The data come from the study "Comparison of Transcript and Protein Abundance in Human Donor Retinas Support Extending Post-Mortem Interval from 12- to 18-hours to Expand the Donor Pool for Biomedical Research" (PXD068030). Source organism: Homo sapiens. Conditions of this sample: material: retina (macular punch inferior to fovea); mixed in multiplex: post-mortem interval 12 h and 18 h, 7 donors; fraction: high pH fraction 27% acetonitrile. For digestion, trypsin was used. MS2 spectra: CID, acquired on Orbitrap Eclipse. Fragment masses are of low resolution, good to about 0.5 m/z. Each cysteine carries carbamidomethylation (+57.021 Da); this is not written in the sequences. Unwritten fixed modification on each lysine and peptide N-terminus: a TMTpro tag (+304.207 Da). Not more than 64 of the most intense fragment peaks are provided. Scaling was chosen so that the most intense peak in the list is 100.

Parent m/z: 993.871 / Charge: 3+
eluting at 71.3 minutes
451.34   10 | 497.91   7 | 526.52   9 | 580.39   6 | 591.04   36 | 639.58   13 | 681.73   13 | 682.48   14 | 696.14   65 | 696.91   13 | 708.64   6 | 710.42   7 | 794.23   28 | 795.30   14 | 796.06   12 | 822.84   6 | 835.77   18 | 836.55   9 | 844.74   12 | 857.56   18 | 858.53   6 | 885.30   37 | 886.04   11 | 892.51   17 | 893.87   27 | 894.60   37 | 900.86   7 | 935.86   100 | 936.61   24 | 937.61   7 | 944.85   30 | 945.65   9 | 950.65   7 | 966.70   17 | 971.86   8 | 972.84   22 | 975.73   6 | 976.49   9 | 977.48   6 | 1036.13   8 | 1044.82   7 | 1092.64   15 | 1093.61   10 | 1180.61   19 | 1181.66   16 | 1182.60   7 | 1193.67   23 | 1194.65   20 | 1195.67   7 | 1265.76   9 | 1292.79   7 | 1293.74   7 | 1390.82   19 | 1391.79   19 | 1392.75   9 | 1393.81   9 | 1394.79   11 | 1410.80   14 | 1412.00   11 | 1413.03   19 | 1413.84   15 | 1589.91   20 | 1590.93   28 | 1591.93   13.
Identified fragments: 451.34 y1, 526.52 b6^2+, 580.39 y2, 591.04 b7^2+, 639.58 b8^2+, 682.48 a3, 696.14 b9^2+, 708.64 y17^3+, 710.42 b3, 794.23 b11^2+, 844.74 b12^2+, 857.56 b4, 858.53 b4 isotope, 885.30 b13-H2O^2+, 892.51 y5, 900.86 y14^2+, 935.86 b14-H2O^2+, 944.85 b14^2+, 976.49 y6-NH3 or b5-H2O, 1044.82 b16^2+, 1092.64 y7, 1093.61 y7 isotope, 1180.61 b7, 1181.66 b7 isotope, 1193.67 y8, 1194.65 y8 isotope, 1292.79 y9, 1293.74 y9 isotope, 1390.82 b9, 1391.79 b9 isotope, 1589.91 y12
Best match: EIYFHGEPIPVTVTVTN[Ammonia-loss]NTEK
Assignment confidence: 35%
Other candidates: EIYFHGEPIPVTVTVTNN[Ammonia-loss]TEK (confidence 35%)
The fragments leave the site open.
Precursor neutral mass: 2978.591 Da